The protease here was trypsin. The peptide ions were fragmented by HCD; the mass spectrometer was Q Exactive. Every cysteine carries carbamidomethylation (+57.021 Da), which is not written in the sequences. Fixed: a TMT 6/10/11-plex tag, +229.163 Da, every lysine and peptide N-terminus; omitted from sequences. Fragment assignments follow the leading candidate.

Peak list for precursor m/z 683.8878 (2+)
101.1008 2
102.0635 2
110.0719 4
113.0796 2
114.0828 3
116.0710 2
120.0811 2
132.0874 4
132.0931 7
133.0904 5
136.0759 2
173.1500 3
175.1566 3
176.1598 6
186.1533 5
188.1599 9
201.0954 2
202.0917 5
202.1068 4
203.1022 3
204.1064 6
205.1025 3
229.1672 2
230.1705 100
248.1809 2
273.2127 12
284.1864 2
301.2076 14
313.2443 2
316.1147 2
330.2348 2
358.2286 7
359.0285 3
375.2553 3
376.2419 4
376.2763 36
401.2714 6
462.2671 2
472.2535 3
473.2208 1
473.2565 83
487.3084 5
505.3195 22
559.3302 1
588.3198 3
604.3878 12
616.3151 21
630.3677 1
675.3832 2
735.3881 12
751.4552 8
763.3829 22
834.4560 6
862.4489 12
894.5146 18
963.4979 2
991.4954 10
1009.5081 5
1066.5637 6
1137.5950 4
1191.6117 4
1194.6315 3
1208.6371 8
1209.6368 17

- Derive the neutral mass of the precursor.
  Result 1365.761 Da; calc: (m/z − 1.00728) × 2.

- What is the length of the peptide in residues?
  Peptide length = 8 residues.

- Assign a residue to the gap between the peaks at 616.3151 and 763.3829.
  Subtraction gives 147.0678, which matches the residue mass of phenylalanine (F) (147.0684).

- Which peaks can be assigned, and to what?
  {"376.2763": "y1", "505.3195": "y2", "604.3878": "y3", "751.4552": "y4", "894.5146": "y5", "1066.5637": "y7", "301.2076": "b1", "358.2286": "b2", "473.2565": "b3", "616.3151": "b4", "763.3829": "b5", "862.4489": "b6", "991.4954": "b7", "487.3084": "y2-H2O", "273.2127": "a1", "330.2348": "a2", "588.3198": "a4", "735.3881": "a5", "834.4560": "a6", "963.4979": "a7", "316.1147": "GDE[Methyl] internal", "120.0811": "Imm-F", "230.1705": "tag ion"}

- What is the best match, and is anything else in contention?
  * AGDE[Methyl]FVEK (prob. 90%)

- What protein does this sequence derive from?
  Hydroxyacyl-coenzyme A dehydrogenase, mitochondrial (Hadh, Q61425), residues 88 to 95.

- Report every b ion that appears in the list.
  b1, b2, b3, b4, b5, b6 and b7.

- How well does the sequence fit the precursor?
  Error +4.7 ppm vs. calculated m/z 683.8846.